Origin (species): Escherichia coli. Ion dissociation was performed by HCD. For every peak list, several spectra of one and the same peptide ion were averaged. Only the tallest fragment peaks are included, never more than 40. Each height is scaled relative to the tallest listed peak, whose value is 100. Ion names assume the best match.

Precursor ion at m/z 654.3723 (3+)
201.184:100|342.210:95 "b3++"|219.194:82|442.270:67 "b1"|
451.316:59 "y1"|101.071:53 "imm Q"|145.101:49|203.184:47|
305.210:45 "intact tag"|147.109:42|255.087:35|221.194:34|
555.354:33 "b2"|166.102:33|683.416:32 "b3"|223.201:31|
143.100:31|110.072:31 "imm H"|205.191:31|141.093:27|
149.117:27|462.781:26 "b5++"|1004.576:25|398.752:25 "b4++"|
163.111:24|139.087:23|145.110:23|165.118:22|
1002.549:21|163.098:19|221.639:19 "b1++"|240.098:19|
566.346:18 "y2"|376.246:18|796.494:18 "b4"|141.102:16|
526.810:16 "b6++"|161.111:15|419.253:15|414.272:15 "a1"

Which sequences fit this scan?
* (+304.21)-HLQLQQQQSDK(+304.21) - 0.99

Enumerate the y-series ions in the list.
y1 and y2.